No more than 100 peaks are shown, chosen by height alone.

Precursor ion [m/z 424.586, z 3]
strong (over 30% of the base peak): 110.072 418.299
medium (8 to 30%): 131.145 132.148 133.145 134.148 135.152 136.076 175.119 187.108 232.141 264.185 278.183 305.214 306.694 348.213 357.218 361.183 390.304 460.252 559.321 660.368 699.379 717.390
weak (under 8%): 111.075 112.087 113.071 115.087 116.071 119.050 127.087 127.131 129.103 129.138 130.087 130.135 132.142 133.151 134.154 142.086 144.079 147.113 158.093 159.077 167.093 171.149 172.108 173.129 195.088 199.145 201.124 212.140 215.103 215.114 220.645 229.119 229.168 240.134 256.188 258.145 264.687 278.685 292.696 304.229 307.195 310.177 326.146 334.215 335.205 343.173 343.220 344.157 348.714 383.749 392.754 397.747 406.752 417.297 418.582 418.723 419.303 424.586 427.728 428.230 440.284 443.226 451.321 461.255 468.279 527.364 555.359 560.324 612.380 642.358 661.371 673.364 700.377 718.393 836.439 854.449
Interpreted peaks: y1 +R at 175.119, y2 +G at 232.141, y3 +E at 361.183, y4 +V at 460.252, y5 +V at 559.321, y6 +T at 660.368, y7 +G at 717.390, y8 +H at 854.449, y8++ at 427.728, b1 +(+304.21)-L at 418.299, b2 +H at 555.359, b2++ at 278.183, b3 +G at 612.380, b3++ at 306.694, b4++ +T at 357.218, b5++ +V at 406.752, y1-NH3 at 158.093, y2-NH3 at 215.114, y3-H2O at 343.173, y3-NH3 at 344.157, y4-NH3 at 443.226, y6-H2O at 642.358, y7-H2O at 699.379, y8-H2O at 836.439, y8-H2O++ at 418.723, b4-H2O++ at 348.213, b5-H2O++ at 397.747, a1 at 390.304, a2 at 527.364, prec-H2O+++ at 418.582, prec+++ at 424.586, internal GT at 159.077, internal HG-CO at 167.093, internal VV-CO at 171.149, internal TV-CO at 173.129, internal HG at 195.088, internal VV at 199.145, internal TV at 201.124, internal VE at 229.119, internal GTV-H2O at 240.134, internal GTV at 258.145, Imm-H at 110.072, Imm-R-NH3 at 112.087, intact tag at 305.214, reporter at 127.131, reporter at 129.138, reporter at 130.135, reporter at 131.145, reporter at 132.142, reporter at 132.148, reporter at 133.145, reporter at 133.151, reporter at 134.148, reporter at 134.154, reporter at 135.152, Imm-H 13C at 111.075, b2++ 13C at 278.685, b3++ 13C at 307.195, b4-H2O++ 13C at 348.714, b1 13C at 419.303, y8++ 13C at 428.230, y4 13C at 461.255, y5 13C at 560.324, y6 13C at 661.371, y7-H2O 13C at 700.377, y7 13C at 718.393
First choice: (+304.21)-LHGTVVEGR
Chance of being right: 99%
Chemical formula: C49[13C]7H95N15[15N]2O16
Theoretical neutral mass: 1270.7318 Da
Share of listed intensity explained: 84%
Backbone bonds with an ion: 8 of 8
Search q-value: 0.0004
Neutral mass: 1270.736 Da
Residues whose order the peaks leave open: none

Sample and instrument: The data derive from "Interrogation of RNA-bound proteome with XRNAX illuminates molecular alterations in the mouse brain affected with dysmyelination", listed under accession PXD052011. The sample derives from Mus musculus. The sample: material: whole brain. Protease: trypsin. The fragmentation method was HCD, and the measurements were made on Q Exactive HF-X.